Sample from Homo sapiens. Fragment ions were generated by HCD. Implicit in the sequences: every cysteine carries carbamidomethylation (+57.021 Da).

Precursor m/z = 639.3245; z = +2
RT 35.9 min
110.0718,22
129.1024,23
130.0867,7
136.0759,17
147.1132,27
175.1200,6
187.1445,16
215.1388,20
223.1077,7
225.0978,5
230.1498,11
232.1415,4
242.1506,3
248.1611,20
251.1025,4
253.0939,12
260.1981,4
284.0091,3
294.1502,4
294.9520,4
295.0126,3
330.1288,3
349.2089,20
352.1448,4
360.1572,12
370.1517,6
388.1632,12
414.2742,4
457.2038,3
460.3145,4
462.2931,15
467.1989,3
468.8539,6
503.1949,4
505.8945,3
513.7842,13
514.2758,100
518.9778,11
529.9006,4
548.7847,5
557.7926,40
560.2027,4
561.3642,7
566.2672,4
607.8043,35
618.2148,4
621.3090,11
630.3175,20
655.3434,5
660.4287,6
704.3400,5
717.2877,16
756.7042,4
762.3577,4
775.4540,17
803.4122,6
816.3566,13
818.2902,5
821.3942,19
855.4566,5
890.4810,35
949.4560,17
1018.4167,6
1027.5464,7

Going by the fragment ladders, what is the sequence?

The precursor ion (m/z 639.3245, charge 2+) has a neutral mass of 1276.634 Da.

y series, C-terminal end first, starting from the mass of water plus a proton (19.018):
y1 147.1132: +128.0954 = K
y2 248.1611: +101.0479 = T
y3 349.2089: +101.0478 = T
y4 462.2931: +113.0842 = L/I
y5 561.3642: +99.0711 = V
y6 660.4287: +99.0645 = V
y7 775.4540: +115.0253 = D
y8 890.4810: +115.0270 = a gap consistent with D
y9 1027.5464: +137.0654 = H
End of the y ladder to MH+: 250.10 = possibly S + Y

b ladder as read from the N-terminus, with a proton (1.007) as the base:
b2 251.1025: +250.0952 = possibly S + Y
b3 388.1632: +137.0607 = H
b4 503.1949: +115.0317 = a gap consistent with D
b5 618.2148: +115.0199 = D
b6 717.2877: +99.0729 = V
b7 816.3566: +99.0689 = V

Reading, N- to C-terminus: [250.0952]H[115.0317]DVVLTTK (unresolved stretches are given as masses). Mass does not tell L from I, so L stands for either.

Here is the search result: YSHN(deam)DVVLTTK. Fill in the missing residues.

250.0952 Da is YS, whose residues add up to 250.095.
115.0317 Da is N(deam), whose residues add up to 115.027.
Total: 1276.630 Da calculated, 1276.634 Da from the precursor.

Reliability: 99%
Fragment matches: {"147.1132": "y_1", "248.1611": "y_2", "349.2089": "y_3", "462.2931": "y_4", "561.3642": "y_5", "660.4287": "y_6", "775.4540": "y_7", "890.4810": "y_8", "1027.5464": "y_9", "514.2758": "y_9(2+)", "557.7926": "y_10(2+)", "251.1025": "b_2", "388.1632": "b_3", "503.1949": "b_4", "618.2148": "b_5", "717.2877": "b_6", "816.3566": "b_7", "566.2672": "b_10(2+)", "129.1024": "y_1-H2O", "130.0867": "y_1-NH3", "230.1498": "y_2-H2O", "548.7847": "y_10-H2O(2+)", "370.1517": "b_3-H2O", "223.1077": "a_2", "630.3175": "precursor-H2O(2+)", "187.1445": "LT-CO internal", "215.1388": "LT internal", "225.0978": "SH internal", "253.0939": "HN(deam) internal", "330.1288": "N(deam)DV internal", "110.0718": "imm(H)", "136.0759": "imm(Y)"}